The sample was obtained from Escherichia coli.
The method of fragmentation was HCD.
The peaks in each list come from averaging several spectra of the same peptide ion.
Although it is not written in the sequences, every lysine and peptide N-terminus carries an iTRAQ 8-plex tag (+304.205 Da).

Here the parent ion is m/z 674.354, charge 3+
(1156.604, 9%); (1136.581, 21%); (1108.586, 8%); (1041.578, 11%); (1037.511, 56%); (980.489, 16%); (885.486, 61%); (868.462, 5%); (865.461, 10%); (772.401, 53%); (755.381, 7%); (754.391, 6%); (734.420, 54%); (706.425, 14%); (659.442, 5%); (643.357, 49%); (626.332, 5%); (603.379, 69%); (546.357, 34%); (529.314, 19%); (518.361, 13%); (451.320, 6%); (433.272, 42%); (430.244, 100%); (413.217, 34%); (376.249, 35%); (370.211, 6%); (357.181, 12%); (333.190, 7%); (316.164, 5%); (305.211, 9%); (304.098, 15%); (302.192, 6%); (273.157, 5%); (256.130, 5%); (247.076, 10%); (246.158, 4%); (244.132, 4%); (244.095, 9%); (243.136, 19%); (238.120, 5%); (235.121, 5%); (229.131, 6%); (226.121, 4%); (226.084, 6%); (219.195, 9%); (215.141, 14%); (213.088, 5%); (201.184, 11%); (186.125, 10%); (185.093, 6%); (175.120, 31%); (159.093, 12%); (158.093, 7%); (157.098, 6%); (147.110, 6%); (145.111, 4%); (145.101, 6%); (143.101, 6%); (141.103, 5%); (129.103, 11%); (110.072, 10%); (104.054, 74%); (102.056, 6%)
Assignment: AGLGMMDGVLENVPSAR (99%)
Mods: only the fixed ones | Chemical formula: C78[13C]7H145N24[15N]O27S2 | Monoisotopic mass: 2020.0388 Da | Protein: Uracil phosphoribosyltransferase (upp, P0A8F0) | Protein positions: 79-95 | Organism: Escherichia coli
Ions assigned: Imm-E (102.056) | Imm-M (104.054) | internal-GV-28 (129.103) | internal-GV (157.098) | y1-17 (158.093) | y1 (175.120) | internal-PS (185.093) | internal-LE-28 (215.141) | internal-EN-18 (226.084) | y2-17 (229.131) | internal-PSA-18 (238.120) | internal-LE (243.136) | internal-EN (244.095) | y2 (246.158) | internal-MD (247.076) | internal-PSA (256.130) | internal-MDG (304.098) | tag ion (305.211) | y3-17 (316.164) | y3 (333.190) | internal-LEN (357.181) | b1 (376.249) | y4-17 (413.217) | y4 (430.244) | b2 (433.272) | a3 (518.361) | y5 (529.314) | b3 (546.357) | b4 (603.379) | y6-17 (626.332) | y6 (643.357) | a5 (706.425) | b5 (734.420) | y7-18 (754.391) | y7-17 (755.381) | y7 (772.401) | b6 (865.461) | y8-17 (868.462) | y8 (885.486) | b7 (980.489) | b8 (1037.511) | y10 (1041.578) | a9 (1108.586) | b9 (1136.581) | y11 (1156.604)